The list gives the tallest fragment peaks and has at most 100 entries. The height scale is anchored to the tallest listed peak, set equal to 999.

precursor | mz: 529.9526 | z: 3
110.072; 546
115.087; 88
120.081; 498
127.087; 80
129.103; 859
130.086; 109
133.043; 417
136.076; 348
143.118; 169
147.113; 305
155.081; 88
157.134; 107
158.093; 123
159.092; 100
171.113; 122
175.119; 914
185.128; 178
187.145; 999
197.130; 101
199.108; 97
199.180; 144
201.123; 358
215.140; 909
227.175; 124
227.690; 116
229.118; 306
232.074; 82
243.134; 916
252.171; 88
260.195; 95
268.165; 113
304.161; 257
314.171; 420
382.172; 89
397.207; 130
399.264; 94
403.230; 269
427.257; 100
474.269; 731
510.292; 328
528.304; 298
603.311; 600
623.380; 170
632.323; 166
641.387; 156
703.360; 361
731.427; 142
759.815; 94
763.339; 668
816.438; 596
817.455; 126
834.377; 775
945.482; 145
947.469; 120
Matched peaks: imm C(cam) 133.043 | internal-AV-CO 143.118 | internal-AL-CO 157.134 | y1-NH3 158.093 | internal-AV 171.113 | y1 175.119 | internal-AL 185.128 | a2 187.145 | b2-H2O 197.130 | internal-LL-CO 199.180 | internal-VE-CO 201.123 | b2 215.140 | internal-LL 227.175 | internal-VE 229.118 | internal-AC[Carbamidomethyl] 232.074 | internal-LE 243.134 | y2 304.161 | internal-LEA 314.171 | y6²⁺ 382.172 | y3 403.230 | internal-LLEA 427.257 | y4 474.269 | b5-H2O 510.292 | b5 528.304 | y5 603.311 | b6-H2O 623.380 | b6 641.387 | y6 763.339 | y7 834.377 | y8 947.469
Interpretation: TLLEALIAC[Carbamidomethyl]EAVER
ID confidence: high, 99%
Elemental formula: C68H118N18O23S
Bond coverage: 10 of 13
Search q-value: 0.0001
Source protein: O-methyltransferase (MXAN_6628, Q1CXX7)
Residues: 60-73
Protein's organism: Myxococcus xanthus
Stretches of unproven order: T1-L2, L3-A5

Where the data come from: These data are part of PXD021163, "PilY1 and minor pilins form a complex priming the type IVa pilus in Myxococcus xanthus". The sample derives from Myxococcus xanthus DK 1622. Experimental condition: strain: DK1622 derivative. Proteolytic enzyme: trypsin. What were the spectra measured on? Q Exactive.